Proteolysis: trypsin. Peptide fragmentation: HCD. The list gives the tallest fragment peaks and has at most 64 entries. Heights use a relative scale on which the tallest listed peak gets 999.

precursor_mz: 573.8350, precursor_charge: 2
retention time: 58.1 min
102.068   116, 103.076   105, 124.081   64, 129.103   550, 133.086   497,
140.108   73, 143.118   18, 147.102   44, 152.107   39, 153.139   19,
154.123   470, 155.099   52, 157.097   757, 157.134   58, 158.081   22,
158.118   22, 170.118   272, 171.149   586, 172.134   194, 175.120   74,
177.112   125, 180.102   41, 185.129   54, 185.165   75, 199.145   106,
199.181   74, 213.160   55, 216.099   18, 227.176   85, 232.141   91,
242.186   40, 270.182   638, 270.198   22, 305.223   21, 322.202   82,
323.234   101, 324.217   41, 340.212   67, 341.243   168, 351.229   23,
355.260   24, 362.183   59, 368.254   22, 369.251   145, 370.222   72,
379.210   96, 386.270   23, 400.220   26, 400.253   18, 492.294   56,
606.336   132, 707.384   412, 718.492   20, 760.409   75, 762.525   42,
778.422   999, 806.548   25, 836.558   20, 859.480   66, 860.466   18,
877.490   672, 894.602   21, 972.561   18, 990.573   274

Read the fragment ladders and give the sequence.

Neutral precursor mass: 1145.655 Da, from m/z 573.8350 at charge 2+.

y series, read from the C-terminus, beginning at water plus a proton (19.018):
y1 175.120: +156.102 = R
y2 232.141: +57.021 = G
y3 379.210: +147.069 = F
y4 492.294: +113.084 = L/I
y5 606.336: +114.042 = N
y6 707.384: +101.048 = T
y7 778.422: +71.038 = A
y8 877.490: +99.068 = V
y9 990.573: +113.083 = L/I
Final y -> MH+: 156.09 = perhaps R, or G + V (order unknown)

b ladder from the N-terminus, baseline proton = 1.007:
b? 157.097: +156.090 = perhaps R, or G + V (order unknown)
b? 270.182: +113.085 = L/I
b? 369.251: +99.069 = V
b? 972.561: +603.310 = an unread stretch
From the last b ion to the whole peptide (MH+ - H2O): 156.09 = R

Partial sequence: (156.090 Da)LVATNLFGR. L is written for L/I.

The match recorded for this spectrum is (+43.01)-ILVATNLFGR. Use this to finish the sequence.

156.090: (+43.01)-I, 156.090 by calculation
Peptide mass: 1145.656 Da (calculated).

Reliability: probable, 85%
Peak annotations: 129.103 (a(1)+); 157.097 (b(1)+); 175.120 (y(1)+); 185.165 (int. LV-CO); 213.160 (int. LV); 216.099 (int. TN); 232.141 (y(2)+); 242.186 (a(2)+); 270.182 (b(2)+); 362.183 (y(3)-NH3+); 369.251 (b(3)+); 379.210 (y(3)+); 400.220 (int. ATNL); 492.294 (y(4)+); 606.336 (y(5)+); 707.384 (y(6)+); 760.409 (y(7)-H2O+); 778.422 (y(7)+); 859.480 (y(8)-H2O+); 860.466 (y(8)-NH3+); 877.490 (y(8)+); 972.561 (b(9)+); 990.573 (y(9)+)